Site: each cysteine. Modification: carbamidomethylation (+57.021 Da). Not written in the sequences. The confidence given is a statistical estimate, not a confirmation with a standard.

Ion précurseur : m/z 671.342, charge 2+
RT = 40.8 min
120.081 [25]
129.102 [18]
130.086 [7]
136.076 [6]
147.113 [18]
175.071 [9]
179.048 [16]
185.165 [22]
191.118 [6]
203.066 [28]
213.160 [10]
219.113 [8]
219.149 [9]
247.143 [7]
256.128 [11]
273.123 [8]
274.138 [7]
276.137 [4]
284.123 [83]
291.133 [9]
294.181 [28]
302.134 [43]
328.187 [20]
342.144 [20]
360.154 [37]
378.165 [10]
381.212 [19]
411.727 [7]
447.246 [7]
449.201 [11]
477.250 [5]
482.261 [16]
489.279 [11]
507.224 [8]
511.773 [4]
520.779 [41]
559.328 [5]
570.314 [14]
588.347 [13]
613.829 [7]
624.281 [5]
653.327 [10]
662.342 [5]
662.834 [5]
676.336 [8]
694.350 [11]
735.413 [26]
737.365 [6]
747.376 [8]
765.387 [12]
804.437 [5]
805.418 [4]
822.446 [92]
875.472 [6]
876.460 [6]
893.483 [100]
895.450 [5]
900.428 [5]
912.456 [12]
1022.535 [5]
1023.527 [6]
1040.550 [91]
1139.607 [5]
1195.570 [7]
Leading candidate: DSVFASFVRADK (near certain)
Modified residues: none
Theoretical neutral mass: 1340.6725 Da
Explained intensity: 69%
Bond coverage: 9 of 11
Order not fixed by the main ion series: R9-D11
Matched peaks: 120.08 -> immonium F; 129.10 -> y1-H2O; 130.09 -> y1-NH3; 147.11 -> y1; 175.07 -> a2; 191.12 -> internal-FA-CO; 203.07 -> b2; 219.11 -> internal-FA; 219.15 -> internal-VF-CO; 247.14 -> internal-VF; 274.14 -> a3; 284.12 -> b3-H2O; 302.13 -> b3; 411.73 -> y7^2; 447.25 -> y8^2; 449.20 -> b4; 489.28 -> y4; 511.77 -> y9-H2O^2; 520.78 -> y9^2; 570.31 -> y10^2; 588.35 -> y5; 613.83 -> y11^2; 662.34 -> parent-H2O^2; 662.83 -> parent-NH3^2; 735.41 -> y6; 804.44 -> y7-H2O; 805.42 -> y7-NH3; 822.45 -> y7; 875.47 -> y8-H2O; 876.46 -> y8-NH3; 893.48 -> y8; 1022.54 -> y9-H2O; 1023.53 -> y9-NH3; 1040.55 -> y9; 1195.57 -> b11

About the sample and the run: Sample conditions: run type: standard. Peptides were fragmented with HCD. Sample: chemically synthesised peptides.